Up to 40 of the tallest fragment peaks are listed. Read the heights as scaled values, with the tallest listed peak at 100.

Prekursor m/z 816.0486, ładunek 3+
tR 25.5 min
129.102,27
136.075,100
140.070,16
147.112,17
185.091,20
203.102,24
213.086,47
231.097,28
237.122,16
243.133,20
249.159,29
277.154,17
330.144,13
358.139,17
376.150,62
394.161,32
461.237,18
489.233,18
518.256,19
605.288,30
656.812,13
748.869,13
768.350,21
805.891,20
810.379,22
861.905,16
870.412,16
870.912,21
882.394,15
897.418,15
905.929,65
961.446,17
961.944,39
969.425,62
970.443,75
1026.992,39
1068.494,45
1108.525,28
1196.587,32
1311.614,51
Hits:
1. ETYLEAENGKDKVSNYSGNAEK: 99%
Mods: none; Elemental formula: C103H160N28O41; Precursor error: -2.3 ppm; Matched intensity: 92%; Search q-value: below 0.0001; Measured neutral mass: 2445.124 Da; Order not shown by the fragments: E1-T2, G9-K10, N19-E21
Fragment matches: 136.075 = immonium Y; 970.443 = y18++; 905.929 = y17++; 969.425 = y9; 376.150 = b3-H2O; 1311.614 = y12; 213.086 = b2-H2O; 1068.494 = y10; 961.944 = y18-NH3++; 1026.992 = y19++; 394.161 = b3; 1196.587 = y11; 605.288 = y6; 249.159 = YL-CO internal; 1108.525 = y20++; 231.097 = b2; 129.102 = y1-H2O; 203.102 = a2; 810.379 = prec-NH3+++; 870.912 = y16++ isotope; 768.350 = y7; 243.133 = LE internal; 805.891 = y15++; 518.256 = y5; 489.233 = b4-H2O; 461.237 = y4; 147.112 = y1; 961.446 = y18-H2O++; 277.154 = YL internal; 861.905 = y16-NH3++; 870.412 = y16++; 882.394 = y8; 897.418 = y17-NH3++; 748.869 = y14++

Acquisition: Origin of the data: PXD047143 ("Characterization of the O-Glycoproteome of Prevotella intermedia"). The sample under study is from Prevotella intermedia ATCC 25611 = DSM 20706. The sample: strain: ATCC 25611. The digestion used trypsin. The instrument used was Orbitrap Fusion Lumos.